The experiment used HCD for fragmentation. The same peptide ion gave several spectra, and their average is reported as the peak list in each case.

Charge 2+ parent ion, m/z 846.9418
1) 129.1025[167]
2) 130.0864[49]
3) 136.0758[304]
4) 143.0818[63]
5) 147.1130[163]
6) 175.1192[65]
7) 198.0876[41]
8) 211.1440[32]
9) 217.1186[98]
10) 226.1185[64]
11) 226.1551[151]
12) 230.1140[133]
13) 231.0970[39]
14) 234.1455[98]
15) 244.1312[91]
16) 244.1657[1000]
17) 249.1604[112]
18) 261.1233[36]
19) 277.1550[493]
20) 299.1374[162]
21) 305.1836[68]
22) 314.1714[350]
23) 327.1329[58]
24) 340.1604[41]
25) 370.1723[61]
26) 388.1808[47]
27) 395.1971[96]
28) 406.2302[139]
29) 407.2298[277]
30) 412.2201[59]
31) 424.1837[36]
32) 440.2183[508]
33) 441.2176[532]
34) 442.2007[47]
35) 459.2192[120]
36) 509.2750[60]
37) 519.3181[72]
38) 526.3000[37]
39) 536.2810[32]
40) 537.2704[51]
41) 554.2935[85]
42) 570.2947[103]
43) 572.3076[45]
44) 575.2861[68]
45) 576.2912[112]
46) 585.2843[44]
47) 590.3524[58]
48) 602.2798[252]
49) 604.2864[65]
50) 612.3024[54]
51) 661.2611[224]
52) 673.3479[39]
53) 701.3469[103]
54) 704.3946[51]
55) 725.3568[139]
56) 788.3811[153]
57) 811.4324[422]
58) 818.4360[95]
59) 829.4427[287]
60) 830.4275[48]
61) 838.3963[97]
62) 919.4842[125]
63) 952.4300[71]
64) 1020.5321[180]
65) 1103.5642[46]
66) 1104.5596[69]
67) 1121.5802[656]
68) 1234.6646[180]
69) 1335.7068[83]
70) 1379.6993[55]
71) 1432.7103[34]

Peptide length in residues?
Number of residues: 17.

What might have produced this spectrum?
AATNTITTTNNALTASK (very strong, 99%)

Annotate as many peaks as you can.
m/z 129.1025: y1-H2O
m/z 130.0864: y1-NH3
m/z 143.0818: b2
m/z 147.1130: y1
m/z 217.1186: y2-NH3
m/z 226.1185: b3-H2O
m/z 234.1455: y2
m/z 244.1312: b3
m/z 305.1836: y3
m/z 340.1604: b4-H2O
m/z 388.1808: int(ATNT)
m/z 406.2302: y4
m/z 442.2007: b5-NH3
m/z 459.2192: b5
m/z 519.3181: y5
m/z 554.2935: b6-H2O
m/z 572.3076: b6
m/z 590.3524: y6
m/z 673.3479: b7
m/z 704.3946: y7
m/z 811.4324: y16++
m/z 818.4360: y8
m/z 919.4842: y9
m/z 1020.5321: y10
m/z 1104.5596: y11-NH3
m/z 1121.5802: y11
m/z 1234.6646: y12
m/z 1335.7068: y13
m/z 1432.7103: y14-NH3

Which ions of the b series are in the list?
b2, b3, b5, b6 and b7.

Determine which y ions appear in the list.
y1, y2, y3, y4, y5, y6, y7, y8, y9, y10, y11, y12, y13 and y16.